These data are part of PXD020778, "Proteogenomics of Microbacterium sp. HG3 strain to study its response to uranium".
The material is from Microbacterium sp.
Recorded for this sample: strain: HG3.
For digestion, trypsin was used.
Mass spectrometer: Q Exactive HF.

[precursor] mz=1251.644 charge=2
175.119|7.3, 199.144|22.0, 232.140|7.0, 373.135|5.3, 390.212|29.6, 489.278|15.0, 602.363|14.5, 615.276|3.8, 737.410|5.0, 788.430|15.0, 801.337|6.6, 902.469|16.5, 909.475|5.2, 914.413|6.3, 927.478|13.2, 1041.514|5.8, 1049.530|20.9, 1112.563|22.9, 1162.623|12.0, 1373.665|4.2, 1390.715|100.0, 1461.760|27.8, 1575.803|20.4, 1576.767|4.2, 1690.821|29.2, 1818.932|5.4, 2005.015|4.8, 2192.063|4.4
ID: VVIGEGEKDNAPMLFNGEIVGTGR - 90%
Modified residues: none | Chemical formula: C108H176N30O36S | Theoretical neutral mass: 2501.2584 Da | Intensity explained: 91% | Bonds covered: 15 of 23
Interpreted peaks:
y1 175.119
b2 199.144
y2 232.140
int. GEGE 373.135
y4 390.212
y5 489.278
y6 602.363
y8 788.430
y9 902.469
b9-H2O 909.475
b9 927.478
b10 1041.514
y10 1049.530
b11 1112.563
y11 1162.623
y13 1390.715
y14 1461.760
y15 1575.803
y16 1690.821
y17 1818.932